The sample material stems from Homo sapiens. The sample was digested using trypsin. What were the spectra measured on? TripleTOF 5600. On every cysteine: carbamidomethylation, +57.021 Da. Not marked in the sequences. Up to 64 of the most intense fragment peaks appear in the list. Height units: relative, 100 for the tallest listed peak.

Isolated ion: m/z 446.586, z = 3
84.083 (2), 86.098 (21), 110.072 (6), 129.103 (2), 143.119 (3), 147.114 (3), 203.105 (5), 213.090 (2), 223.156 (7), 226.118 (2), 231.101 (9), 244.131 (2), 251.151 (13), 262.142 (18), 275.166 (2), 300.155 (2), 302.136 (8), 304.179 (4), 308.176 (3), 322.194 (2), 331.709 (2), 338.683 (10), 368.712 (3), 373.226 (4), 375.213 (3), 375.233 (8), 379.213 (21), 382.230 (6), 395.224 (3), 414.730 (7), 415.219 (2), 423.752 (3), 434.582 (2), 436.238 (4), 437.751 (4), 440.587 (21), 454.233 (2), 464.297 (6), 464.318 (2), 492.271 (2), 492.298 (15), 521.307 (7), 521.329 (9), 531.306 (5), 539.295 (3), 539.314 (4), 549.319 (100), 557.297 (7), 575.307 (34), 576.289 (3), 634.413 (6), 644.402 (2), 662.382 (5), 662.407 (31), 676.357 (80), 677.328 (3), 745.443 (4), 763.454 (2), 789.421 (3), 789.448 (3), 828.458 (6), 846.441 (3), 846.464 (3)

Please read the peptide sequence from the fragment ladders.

For the precursor at m/z 446.586 in charge state 3+, the neutral mass is 1336.736 Da.

y ions in order from the C-terminus, measured from water plus a proton (19.018):
y1 147.114: +128.096 = K
y2 262.142: +115.028 = D
y3 375.233: +113.091 = L/I
y5 575.307: +200.074 = a mass that would fit A + E
y6 676.357: +101.050 = T
y7 789.448: +113.091 = L/I
y8 846.464: +57.016 = G
From the last y ion to the intact peptide (MH+): 491.28 = a gap of unknown composition

From a start of one proton (1.007), the b ions read from the N-terminal end:
b2 251.151: +250.144 = a mass that would fit H + L/I
b3 322.194: +71.043 = A
b4 379.213: +57.019 = G
b5 492.298: +113.085 = L/I
b6 549.319: +57.021 = G
b7 662.407: +113.088 = L/I
b8 763.454: +101.047 = T

Together the steps give <gap 250.144>AGLGLT<gap 200.074>LDK, with each open stretch written as its mass. Read L as L or I.

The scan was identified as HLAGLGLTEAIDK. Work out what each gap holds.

HL weighs 250.143, for the gap of 250.144.
EA weighs 200.080, for the gap of 200.074.
Peptide mass: 1336.735 Da (calculated).

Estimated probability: 99%
Annotated peaks: {"84.083": "imm K-NH3", "86.098": "imm L/I", "110.072": "imm H", "129.103": "y(1)-H2O", "147.114": "y(1)", "203.105": "internal TE-CO", "213.090": "internal TE-H2O", "223.156": "a(2)", "231.101": "internal TE", "244.131": "y(2)-H2O", "251.151": "b(2)", "262.142": "y(2)", "275.166": "b(6)++", "302.136": "internal TEA", "304.179": "b(3)-H2O", "322.194": "b(3)", "331.709": "b(7)++", "338.683": "y(6)++", "373.226": "b(8)-H2O++", "375.233": "y(3)", "379.213": "b(4)", "382.230": "b(8)++", "395.224": "y(7)++", "414.730": "y(8)-H2O++", "415.219": "y(8)-NH3++", "437.751": "b(9)-H2O++", "440.587": "prec-H2O+++", "492.298": "b(5)", "531.306": "b(6)-H2O", "549.319": "b(6)", "557.297": "y(5)-H2O", "575.307": "y(5)", "634.413": "a(7)", "644.402": "b(7)-H2O", "662.407": "b(7)", "676.357": "y(6)", "745.443": "b(8)-H2O", "763.454": "b(8)", "789.448": "y(7)", "828.458": "y(8)-H2O", "846.464": "y(8)"}